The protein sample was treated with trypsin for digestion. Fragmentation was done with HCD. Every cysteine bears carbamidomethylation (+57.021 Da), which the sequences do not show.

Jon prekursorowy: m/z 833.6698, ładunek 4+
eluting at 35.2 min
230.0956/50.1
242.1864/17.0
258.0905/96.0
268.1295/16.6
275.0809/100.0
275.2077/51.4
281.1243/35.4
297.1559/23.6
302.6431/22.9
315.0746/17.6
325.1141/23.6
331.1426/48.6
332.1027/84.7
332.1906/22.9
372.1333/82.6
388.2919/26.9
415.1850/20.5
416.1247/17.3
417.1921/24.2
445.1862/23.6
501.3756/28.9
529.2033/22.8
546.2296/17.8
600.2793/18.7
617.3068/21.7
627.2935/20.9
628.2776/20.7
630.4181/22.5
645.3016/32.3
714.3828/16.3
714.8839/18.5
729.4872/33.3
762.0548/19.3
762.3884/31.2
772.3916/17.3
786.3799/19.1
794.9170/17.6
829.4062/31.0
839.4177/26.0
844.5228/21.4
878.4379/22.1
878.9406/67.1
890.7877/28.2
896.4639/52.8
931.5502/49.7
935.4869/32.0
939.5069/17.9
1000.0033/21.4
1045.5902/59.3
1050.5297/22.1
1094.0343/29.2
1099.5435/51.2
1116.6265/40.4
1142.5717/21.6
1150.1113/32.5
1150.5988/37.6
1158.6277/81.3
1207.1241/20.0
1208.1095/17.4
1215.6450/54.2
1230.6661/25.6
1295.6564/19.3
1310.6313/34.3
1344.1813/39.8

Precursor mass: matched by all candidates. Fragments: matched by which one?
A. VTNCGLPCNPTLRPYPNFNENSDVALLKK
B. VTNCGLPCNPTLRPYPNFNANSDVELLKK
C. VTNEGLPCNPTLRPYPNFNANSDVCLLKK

B - VTNCGLPCNPTLRPYPNFNANSDVELLKK.

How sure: high
Identified fragments: 275.2077 y2 | 297.1559 b3-18 | 331.1426 CGL internal | 332.1027 NCG internal | 372.1333 PCN internal | 388.2919 y3 | 445.1862 NCGL internal | 501.3756 y4 | 617.3068 a6 | 627.2935 b6-18 | 628.2776 b6-17 | 630.4181 y5 | 645.3016 b6 | 729.4872 y6 | 794.9170 y14(2+) | 829.4062 p-17(4+) | 844.5228 y7 | 896.4639 y23(3+) | 931.5502 y8 | 1045.5902 y9 | 1116.6265 y10 | 1150.1113 y20-17(2+) | 1158.6277 y20(2+) | 1207.1241 y21-17(2+) | 1215.6450 y21(2+) | 1230.6661 y11 | 1295.6564 y22(2+) | 1344.1813 y23(2+)